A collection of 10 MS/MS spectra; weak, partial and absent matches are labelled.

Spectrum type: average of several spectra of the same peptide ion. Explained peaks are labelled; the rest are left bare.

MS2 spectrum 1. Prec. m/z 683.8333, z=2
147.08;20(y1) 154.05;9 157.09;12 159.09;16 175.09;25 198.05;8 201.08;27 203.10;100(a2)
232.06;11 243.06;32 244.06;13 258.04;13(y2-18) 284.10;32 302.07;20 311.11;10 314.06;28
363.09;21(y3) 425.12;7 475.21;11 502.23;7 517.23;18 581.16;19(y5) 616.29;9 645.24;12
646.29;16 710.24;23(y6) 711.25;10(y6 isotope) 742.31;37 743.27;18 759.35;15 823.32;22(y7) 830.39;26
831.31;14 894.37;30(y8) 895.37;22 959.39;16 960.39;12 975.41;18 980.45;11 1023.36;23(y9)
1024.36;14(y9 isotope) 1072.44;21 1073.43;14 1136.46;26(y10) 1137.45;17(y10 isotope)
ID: MVLEALEAM(+15.99)SEK
Chance of being right: 99%
Chemical formula: C57H99N13O21S2
Order not fixed by the main ion series: M1-V2, A8-M9, S10-E11

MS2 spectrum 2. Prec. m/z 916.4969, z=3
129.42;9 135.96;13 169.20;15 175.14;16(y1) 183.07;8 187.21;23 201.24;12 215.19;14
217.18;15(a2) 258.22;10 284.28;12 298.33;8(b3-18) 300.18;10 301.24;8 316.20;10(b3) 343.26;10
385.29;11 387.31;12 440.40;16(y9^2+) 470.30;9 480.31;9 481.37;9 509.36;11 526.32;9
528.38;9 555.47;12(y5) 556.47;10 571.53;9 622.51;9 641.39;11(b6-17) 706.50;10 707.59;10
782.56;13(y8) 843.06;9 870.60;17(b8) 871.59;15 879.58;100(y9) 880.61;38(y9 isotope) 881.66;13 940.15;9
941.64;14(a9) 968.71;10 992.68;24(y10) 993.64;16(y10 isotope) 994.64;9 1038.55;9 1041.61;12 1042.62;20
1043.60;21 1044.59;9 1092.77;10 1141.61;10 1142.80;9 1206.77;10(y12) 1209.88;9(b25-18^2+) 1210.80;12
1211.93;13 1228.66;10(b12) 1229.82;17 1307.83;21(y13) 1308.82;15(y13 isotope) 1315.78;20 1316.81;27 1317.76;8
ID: LMANDILVVSGDLVTDVLPGAVAATHR
Chance of being right: 90%
Chemical formula: C120H203N33O38S
Order not fixed by the main ion series: L1-A3, N4-V8, V9-D12, L13-V14, D16-V17, G20-V22, A23-H26

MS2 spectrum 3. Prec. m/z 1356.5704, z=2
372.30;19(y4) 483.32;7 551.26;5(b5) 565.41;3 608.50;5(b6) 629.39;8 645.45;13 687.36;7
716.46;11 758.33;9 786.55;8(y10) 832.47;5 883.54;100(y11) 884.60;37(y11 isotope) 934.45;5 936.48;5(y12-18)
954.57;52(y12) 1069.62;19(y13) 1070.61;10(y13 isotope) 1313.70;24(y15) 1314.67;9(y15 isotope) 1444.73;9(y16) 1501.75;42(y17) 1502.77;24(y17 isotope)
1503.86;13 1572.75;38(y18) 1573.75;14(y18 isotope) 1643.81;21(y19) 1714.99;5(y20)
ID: MYQGAGADM(+15.99)GAAAGMDEDAPAAGGSAAGPK
Chance of being right: 50%
Runners-up: M(+15.99)YQGAGADMGAAAGMDEDAPAAGGSAAGPK (prob. 40%)

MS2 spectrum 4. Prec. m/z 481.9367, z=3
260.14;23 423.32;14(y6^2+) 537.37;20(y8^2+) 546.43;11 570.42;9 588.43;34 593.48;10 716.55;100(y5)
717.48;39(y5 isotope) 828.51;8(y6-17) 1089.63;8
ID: LIGSDLEHYIRK
Chance of being right: 90%
Chemical formula: C65H106N18O19
Order not fixed by the main ion series: L1-S4, D5-L6, H8-K12

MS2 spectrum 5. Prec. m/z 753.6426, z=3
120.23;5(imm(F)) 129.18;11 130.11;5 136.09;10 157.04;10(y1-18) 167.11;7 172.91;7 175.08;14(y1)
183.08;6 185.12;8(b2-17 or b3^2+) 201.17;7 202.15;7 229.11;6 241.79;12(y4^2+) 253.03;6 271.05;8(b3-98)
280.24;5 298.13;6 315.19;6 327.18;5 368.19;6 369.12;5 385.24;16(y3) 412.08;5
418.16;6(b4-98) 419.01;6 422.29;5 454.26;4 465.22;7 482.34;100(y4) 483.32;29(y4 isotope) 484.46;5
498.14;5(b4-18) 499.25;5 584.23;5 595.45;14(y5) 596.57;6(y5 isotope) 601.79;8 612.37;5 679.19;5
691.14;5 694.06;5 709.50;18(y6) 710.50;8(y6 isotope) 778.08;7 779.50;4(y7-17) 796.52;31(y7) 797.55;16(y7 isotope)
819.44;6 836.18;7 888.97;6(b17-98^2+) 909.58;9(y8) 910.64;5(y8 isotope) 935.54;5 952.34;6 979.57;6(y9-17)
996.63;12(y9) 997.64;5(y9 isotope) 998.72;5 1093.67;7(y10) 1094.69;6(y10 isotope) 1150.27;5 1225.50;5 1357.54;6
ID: NSS(+79.97)FGSTS(+79.97)S(+79.97)APSLSNLPPIR
Chance of being right: 15%
Runners-up: NSS(+79.97)FGS(+79.97)T(+79.97)SSAPSLSNLPPIR (prob. 15%); NSS(+79.97)FGS(+79.97)TS(+79.97)SAPSLSNLPPIR (prob. 10%); NSS(+79.97)FGS(+79.97)TSS(+79.97)APSLSNLPPIR (prob. 10%)

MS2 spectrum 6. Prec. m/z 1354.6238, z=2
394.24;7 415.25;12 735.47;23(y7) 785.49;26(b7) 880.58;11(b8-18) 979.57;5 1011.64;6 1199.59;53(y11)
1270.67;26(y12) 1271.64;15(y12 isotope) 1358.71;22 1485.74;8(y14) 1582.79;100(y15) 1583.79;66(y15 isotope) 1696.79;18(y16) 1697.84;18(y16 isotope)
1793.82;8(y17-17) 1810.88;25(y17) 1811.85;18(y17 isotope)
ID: LELTAEQINNPQSAC(+57.02)GSC(+57.02)GLGDAFR
Chance of being right: 90%
Chemical formula: C111H178N34O41S2
Protein match: Anamorsin homolog (B6TB21)
Organism: Zea mays
Order not fixed by the main ion series: L1-Q7, Q12-S13, C15-C18, G19-R25

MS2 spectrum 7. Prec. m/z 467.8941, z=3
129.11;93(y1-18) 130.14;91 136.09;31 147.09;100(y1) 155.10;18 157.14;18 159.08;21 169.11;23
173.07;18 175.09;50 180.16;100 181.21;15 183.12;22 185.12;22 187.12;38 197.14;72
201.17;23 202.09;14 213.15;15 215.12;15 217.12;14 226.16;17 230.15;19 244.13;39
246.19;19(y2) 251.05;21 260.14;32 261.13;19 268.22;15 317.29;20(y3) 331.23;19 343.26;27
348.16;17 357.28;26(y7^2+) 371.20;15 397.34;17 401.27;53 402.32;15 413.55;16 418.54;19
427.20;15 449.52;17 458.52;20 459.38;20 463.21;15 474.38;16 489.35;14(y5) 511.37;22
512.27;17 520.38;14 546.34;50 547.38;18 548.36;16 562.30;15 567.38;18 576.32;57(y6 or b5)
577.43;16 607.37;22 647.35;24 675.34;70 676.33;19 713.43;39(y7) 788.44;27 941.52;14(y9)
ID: LM(+15.99)EADIHSGDAVK
Chance of being right: 99%
Chemical formula: C58H96N16O22S
Order not fixed by the main ion series: L1-A4, D5-I6, H7-S8, G9-D10

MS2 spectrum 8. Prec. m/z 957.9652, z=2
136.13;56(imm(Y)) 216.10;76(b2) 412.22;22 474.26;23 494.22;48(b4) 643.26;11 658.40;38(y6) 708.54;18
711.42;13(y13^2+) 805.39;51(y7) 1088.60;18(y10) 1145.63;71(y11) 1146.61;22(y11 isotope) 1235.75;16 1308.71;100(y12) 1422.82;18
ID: NTDYIYGAVIFTGHDTK
Chance of being right: 90%
Chemical formula: C87H127N21O28
Order not fixed by the main ion series: N1-T2, D3-Y4, A8-I10, T12-K17

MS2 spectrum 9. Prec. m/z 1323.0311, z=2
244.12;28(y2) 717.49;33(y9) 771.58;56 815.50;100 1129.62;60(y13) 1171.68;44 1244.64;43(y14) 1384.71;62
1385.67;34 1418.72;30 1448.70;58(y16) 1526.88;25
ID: MYQGAGAGM(+15.99)GDAAGM(+15.99)DEDAPSGGSGAGPK
Chance of being right: 30%
Runners-up: M(+15.99)YQGAGAGM(+15.99)GDAAGMDEDAPSGGSGAGPK (prob. 15%); M(+15.99)YQGAGAGMGDAAGM(+15.99)DEDAPSGGSGAGPK (prob. 10%)

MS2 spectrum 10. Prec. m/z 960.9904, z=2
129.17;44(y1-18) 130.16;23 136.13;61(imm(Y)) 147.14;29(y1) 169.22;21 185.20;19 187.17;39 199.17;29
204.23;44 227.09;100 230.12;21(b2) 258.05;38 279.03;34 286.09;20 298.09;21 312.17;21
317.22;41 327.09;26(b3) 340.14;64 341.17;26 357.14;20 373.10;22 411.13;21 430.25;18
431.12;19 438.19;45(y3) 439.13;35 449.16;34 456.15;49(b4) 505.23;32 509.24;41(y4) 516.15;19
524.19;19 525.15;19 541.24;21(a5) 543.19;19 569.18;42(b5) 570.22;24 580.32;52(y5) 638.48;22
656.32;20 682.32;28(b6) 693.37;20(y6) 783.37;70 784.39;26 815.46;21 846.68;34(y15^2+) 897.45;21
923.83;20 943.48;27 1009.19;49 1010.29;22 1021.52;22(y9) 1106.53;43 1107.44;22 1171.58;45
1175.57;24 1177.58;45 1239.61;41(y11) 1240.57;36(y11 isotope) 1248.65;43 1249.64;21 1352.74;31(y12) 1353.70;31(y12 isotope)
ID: NDPEILAM(+15.99)TNLIAAYQK
Chance of being right: 99%
Chemical formula: C84H137N21O28S
Order not fixed by the main ion series: N1-D2, A7-M8, T9-L11, Y15-Q16

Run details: Sample origin: Zea mays. Fragmentation method: HCD. Expect fragment mass errors of up to 0.5 m/z.